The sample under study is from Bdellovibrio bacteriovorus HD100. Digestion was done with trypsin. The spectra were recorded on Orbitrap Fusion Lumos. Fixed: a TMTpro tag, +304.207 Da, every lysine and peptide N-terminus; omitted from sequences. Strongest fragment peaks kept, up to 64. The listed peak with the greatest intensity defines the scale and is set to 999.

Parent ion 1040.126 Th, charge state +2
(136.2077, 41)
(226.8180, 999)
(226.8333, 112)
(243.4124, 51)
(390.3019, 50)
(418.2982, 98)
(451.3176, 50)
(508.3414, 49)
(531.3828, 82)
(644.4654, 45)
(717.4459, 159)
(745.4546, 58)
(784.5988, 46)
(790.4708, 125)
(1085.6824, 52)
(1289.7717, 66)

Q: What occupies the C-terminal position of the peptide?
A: K (lysine).

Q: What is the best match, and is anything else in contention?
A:
1) LIADVGIVGFPNAGK (0.99)

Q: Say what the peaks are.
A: 390.3019: a1+ | 418.2982: b1+ | 451.3176: y1+ | 508.3414: y2+ | 531.3828: b2+ | 717.4459: b4+ | 790.4708: y5+ | 1085.6824: b8+ | 1289.7717: b10+

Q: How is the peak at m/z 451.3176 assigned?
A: m/z 451.3176 is labelled y1+, which refers to the last residue (K), charge 1+.